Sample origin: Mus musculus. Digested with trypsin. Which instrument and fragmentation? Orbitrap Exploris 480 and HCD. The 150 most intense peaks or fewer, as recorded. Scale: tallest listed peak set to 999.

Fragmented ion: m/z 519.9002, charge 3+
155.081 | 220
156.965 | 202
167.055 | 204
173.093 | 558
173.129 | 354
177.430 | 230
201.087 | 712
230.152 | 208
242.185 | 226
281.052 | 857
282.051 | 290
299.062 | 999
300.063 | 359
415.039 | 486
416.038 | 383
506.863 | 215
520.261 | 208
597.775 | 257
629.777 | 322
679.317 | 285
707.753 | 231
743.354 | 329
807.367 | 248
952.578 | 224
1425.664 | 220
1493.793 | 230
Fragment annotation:
ion	m/z
y7	807.367
y12^2	629.777
y13^2	679.317
b2	201.087
y2-CH4SO	230.152
y7-CH4SO	743.354
y12-CH4SO^2	597.775
a2	173.093
Best hit: AEVAAGDHPTDAEM[Oxidation]K 0.60